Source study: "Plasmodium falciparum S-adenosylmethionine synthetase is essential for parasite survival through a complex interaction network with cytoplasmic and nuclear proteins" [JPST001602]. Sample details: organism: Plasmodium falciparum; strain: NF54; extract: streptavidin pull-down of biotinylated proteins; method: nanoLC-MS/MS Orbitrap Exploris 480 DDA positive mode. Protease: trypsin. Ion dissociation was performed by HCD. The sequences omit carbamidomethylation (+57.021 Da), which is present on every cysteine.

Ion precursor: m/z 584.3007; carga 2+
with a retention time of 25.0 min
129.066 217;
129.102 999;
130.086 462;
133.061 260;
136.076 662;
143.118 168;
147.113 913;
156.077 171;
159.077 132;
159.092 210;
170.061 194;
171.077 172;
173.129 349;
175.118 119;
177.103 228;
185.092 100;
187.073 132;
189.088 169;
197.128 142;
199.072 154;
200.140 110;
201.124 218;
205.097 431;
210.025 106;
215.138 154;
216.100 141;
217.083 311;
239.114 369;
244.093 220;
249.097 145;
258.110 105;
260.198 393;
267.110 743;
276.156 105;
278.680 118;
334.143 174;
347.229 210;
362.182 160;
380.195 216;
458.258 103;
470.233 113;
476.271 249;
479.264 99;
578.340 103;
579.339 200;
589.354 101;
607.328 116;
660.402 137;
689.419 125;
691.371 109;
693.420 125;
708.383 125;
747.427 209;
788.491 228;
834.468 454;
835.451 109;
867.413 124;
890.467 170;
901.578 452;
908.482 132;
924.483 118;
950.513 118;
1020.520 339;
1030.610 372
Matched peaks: y1-18 = 129.102 | y1-17 = 130.086 | y1 = 147.113 | a2 = 177.103 | b2 = 205.097 | y2 = 260.198 | b3 = 334.143 | y4-18 = 458.258 | y4 = 476.271 | y5 = 589.354 | y6 = 660.402 | y7 = 747.427 | y8 = 834.468 | y10 = 1020.520
Matches:
* FGESSAITDIK (confidence 0.99)
PTMs: none
Elemental formula: C51H82N12O19
Error: +4.2 ppm
Explained intensity: 35%
Neutral mass: 1166.587 Da
Residues the ladder does not order: T8-D9